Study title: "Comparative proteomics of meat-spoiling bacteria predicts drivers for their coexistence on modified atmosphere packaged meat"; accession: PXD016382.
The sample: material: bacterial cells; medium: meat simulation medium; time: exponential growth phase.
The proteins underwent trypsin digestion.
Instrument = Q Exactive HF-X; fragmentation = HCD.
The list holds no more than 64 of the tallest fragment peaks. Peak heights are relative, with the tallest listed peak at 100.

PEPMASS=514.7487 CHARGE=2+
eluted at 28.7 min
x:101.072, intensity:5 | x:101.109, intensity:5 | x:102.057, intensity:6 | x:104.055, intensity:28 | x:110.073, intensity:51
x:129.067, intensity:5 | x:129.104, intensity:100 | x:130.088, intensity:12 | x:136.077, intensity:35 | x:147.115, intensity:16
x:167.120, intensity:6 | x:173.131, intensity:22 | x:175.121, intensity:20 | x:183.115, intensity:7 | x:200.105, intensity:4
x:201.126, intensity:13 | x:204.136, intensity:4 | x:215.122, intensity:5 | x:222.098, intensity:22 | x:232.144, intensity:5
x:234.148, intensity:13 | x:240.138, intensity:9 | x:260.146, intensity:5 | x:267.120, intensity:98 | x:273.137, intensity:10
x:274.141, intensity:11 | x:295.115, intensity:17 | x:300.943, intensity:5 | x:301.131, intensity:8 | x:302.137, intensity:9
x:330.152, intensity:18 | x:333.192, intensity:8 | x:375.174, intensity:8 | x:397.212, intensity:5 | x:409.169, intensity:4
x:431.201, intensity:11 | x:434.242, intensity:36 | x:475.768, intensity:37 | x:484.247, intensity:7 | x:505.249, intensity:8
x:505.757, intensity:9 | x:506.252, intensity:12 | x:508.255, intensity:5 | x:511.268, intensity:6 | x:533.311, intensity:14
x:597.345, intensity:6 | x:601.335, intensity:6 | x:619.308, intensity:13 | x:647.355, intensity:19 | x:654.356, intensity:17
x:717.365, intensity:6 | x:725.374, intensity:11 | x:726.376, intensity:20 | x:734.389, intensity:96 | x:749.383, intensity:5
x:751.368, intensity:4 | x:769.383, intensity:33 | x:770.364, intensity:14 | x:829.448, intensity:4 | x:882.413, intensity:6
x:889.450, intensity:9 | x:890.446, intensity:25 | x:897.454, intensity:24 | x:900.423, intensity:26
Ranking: {"MYSNVTTGR": "high"}
Precursor error: +7.0 ppm; Matched intensity: 37%; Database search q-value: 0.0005; Neutral mass: 1027.483 Da; Cleavage: one end was not made by the enzyme; Order not fixed by the main ion series: none
Peak labels: {"104.055": "immonium M", "136.077": "immonium Y", "175.121": "y1", "232.144": "y2", "267.120": "a2", "295.115": "b2", "333.192": "y3", "434.242": "y4", "533.311": "y5", "647.355": "y6", "717.365": "y7-NH3", "734.389": "y7", "897.454": "y8"}